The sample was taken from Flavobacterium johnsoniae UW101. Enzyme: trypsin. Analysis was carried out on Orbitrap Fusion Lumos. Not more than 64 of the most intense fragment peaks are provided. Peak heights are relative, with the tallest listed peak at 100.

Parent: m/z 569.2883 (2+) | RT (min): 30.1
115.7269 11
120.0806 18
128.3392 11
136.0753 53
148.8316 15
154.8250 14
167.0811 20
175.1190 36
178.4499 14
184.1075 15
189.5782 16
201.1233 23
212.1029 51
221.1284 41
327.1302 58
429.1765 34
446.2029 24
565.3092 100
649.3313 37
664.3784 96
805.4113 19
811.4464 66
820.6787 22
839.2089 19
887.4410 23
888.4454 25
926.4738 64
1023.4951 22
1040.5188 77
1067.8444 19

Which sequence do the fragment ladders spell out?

The 2+ precursor ion, m/z 569.2883, has neutral mass 1136.562 Da.

From a start of water plus a proton (19.018), the y ions read from the C-terminal end:
y1 175.1190: +156.1012 = R
y(n) 565.3092: +390.1902 = residues not identified by this step
y(n) 664.3784: +99.0692 = V
y(n) 811.4464: +147.0680 = F
y(n) 926.4738: +115.0274 = D
y(n) 1040.5188: +114.0450 = N
Subtract the last y ion from the whole peptide (MH+): 97.05 = P

From a start of one proton (1.007), the b ions read from the N-terminal end:
b2 212.1029: +211.0956 = a gap consistent with N + P
b3 327.1302: +115.0273 = D

From these steps alone: PNDFV(390.1902 Da)R.

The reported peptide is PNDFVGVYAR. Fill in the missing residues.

390.1902: GVYA, 390.190 by calculation
Calculated mass 1136.561 Da; observed 1136.562 Da.

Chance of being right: 0.99
Assigned peaks: 120.0806 (immonium F) | 136.0753 (immonium Y) | 175.1190 (y1) | 184.1075 (a2) | 212.1029 (b2) | 327.1302 (b3) | 565.3092 (y5) | 664.3784 (y6) | 811.4464 (y7) | 926.4738 (y8) | 1023.4951 (y9-NH3) | 1040.5188 (y9)